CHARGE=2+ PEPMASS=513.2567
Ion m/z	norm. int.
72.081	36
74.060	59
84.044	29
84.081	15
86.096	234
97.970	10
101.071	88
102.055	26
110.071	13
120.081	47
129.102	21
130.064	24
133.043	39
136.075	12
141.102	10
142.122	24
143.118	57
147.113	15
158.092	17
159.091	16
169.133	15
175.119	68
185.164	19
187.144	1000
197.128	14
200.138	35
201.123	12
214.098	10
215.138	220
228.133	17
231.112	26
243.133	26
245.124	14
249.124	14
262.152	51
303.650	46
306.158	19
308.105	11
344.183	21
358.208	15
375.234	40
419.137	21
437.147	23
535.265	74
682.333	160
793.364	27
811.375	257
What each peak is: 175.119: y1 +R, 262.152: y2 +S, 375.234: y3 +L, 535.265: y4 +C[Carbamidomethyl], 682.333: y5 +F, 811.375: y6 +E, 215.138: b2 +TL, 344.183: b3 +E, 158.092: y1-17, 245.124: y2-17, 358.208: y3-17, 793.364: y6-18, 197.128: b2-18, 74.060: a1, 187.144: a2, 201.123: int(LS), 243.133: int(LE), 308.105: int(FC[Carbamidomethyl]), 419.137: int(EFC[Carbamidomethyl]-18), 437.147: int(EFC[Carbamidomethyl]), 84.044: immonium E-18, 86.096: immonium L/I, 102.055: immonium E, 120.081: immonium F, 133.043: immonium C(cam)
Potential peptides:
- TLEFC[Carbamidomethyl]LSR	firm, 99%
Formula: C44H72N12O14S; Monoisotopic mass: 1024.5012 Da; Precursor error: -2.3 ppm; Intensity explained: 82%; Bond coverage: 6 of 7; Species: Homo sapiens; Order taken from the database: T1-L2

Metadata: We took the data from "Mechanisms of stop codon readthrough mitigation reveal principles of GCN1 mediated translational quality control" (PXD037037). Organisms in this study: Caenorhabditis elegans and Homo sapiens. Enzyme used for proteolysis: trypsin. Which instrument and fragmentation? Q Exactive HF and HCD.